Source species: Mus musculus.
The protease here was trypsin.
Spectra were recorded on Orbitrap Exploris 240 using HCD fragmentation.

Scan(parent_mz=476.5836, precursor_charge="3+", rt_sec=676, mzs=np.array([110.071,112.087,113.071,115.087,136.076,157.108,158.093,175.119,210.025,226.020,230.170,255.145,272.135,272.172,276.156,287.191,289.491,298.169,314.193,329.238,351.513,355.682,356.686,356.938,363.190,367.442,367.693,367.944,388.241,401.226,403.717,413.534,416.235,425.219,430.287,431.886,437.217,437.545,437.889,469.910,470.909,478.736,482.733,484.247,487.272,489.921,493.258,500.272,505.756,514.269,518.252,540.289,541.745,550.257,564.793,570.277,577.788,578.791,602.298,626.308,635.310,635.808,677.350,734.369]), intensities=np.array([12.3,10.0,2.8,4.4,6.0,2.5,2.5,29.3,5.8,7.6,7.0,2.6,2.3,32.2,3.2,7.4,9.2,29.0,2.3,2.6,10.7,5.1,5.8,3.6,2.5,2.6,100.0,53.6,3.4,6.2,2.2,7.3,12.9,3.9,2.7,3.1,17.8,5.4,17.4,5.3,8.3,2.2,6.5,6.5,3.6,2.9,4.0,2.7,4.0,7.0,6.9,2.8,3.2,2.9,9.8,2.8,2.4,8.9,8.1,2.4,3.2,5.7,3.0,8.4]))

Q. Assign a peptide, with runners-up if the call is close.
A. (tmt)-VTC(cam)SGHREPR
Chance of being right: 99%

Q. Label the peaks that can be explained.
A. 175.119 is y(1), 272.172 is y(2), 550.257 is y(9)^2, 329.238 is b(1), 430.287 is b(2), 677.350 is b(4), 734.369 is b(5), 514.269 is b(7)^2, 578.791 is b(8)^2, 157.108 is y(1)-H2O, 158.093 is y(1)-NH3, 255.145 is y(2)-NH3, 540.289 is y(4)-NH3, 541.745 is y(9)-NH3^2, 505.756 is b(7)-NH3^2, 570.277 is b(8)-NH3^2, 470.909 is p-NH3^3, 110.071 is imm(H), 112.087 is imm(R-NH3), 230.170 is cleaved tag

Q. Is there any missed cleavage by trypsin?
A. Missed cleavages: 1; C-terminal to R7.

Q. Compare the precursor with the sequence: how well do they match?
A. Error in ppm: -0.9 (calculated m/z 476.5840).